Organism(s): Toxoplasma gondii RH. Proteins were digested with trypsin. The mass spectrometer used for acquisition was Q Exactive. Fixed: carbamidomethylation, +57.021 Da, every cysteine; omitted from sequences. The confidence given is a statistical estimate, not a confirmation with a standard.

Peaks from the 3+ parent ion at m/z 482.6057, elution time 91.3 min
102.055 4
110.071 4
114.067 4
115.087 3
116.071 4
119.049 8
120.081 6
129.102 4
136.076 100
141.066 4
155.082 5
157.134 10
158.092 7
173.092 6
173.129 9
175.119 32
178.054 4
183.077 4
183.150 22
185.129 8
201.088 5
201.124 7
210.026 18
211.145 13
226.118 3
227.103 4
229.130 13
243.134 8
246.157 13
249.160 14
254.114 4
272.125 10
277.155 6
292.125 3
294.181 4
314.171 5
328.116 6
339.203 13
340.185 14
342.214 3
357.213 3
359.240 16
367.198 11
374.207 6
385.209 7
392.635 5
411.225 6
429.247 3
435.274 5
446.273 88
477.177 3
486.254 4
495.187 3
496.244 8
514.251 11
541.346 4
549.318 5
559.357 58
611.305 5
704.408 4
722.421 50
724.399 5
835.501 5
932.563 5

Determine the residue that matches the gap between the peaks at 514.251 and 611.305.
With a residue mass of 97.053, proline (P) matches the gap of 97.054.

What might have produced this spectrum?
EAALEPLYLSIAR (prob. 0.99)

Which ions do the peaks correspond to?
175.119 → y(1)+
246.157 → y(2)+
359.240 → y(3)+
446.273 → y(4)+
559.357 → y(5)+
722.421 → y(6)+
835.501 → y(7)+
932.563 → y(8)+
201.088 → b(2)+
272.125 → b(3)+
385.209 → b(4)+
514.251 → b(5)+
611.305 → b(6)+
158.092 → y(1)-NH3+
229.130 → y(2)-NH3+
342.214 → y(3)-NH3+
429.247 → y(4)-NH3+
541.346 → y(5)-H2O+
704.408 → y(6)-H2O+
183.077 → b(2)-H2O+
254.114 → b(3)-H2O+
367.198 → b(4)-H2O+
496.244 → b(5)-H2O+
102.055 → a(1)+
173.092 → a(2)+
357.213 → a(4)+
486.254 → a(5)+
157.134 → int(AL-CO)
173.129 → int(LS-CO)
183.150 → int(PL-CO)
185.129 → int(AL)
201.124 → int(LS)
211.145 → int(PL)
227.103 → int(EP)
243.134 → int(LE)
249.160 → int(LY-CO)
277.155 → int(LY)
314.171 → int(ALE)
340.185 → int(LEP)
374.207 → int(PLY)
411.225 → int(ALEP)
136.076 → imm Y

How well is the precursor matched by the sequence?
Theoretical m/z = 482.6048, thus error = +1.9 ppm.

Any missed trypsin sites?
None were missed.

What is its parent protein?
Acetyl-CoA carboxylase ACC1 (TGVEG_221320, B9QH60), residues 2466 to 2478; it is shared, with other genes numbering 1.

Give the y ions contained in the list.
y1, y2, y3, y4, y5, y6, y7 and y8.